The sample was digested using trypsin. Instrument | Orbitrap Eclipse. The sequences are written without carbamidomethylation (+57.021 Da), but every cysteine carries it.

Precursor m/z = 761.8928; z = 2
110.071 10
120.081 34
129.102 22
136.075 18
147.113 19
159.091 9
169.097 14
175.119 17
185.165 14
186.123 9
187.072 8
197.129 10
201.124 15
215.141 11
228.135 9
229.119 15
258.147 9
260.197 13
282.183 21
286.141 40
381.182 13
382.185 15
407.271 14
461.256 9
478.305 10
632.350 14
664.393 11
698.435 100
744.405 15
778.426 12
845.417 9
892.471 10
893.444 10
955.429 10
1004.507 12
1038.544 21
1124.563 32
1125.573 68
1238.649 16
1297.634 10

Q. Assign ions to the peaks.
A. {"y1": 147.11, "y2": 260.20, "y3": 407.27, "y4": 478.31, "y5": 664.39, "y6": 778.43, "y9": 1124.56, "b2": 187.07, "b3": 286.14, "y1-H2O": 129.10, "a3": 258.15, "immonium F": 120.08, "immonium W": 159.09}

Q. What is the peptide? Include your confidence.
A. ADVISMQNWAFLK (prob. 99%)

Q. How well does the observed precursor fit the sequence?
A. With a calculated m/z of 761.8898, the error comes to +4.0 ppm.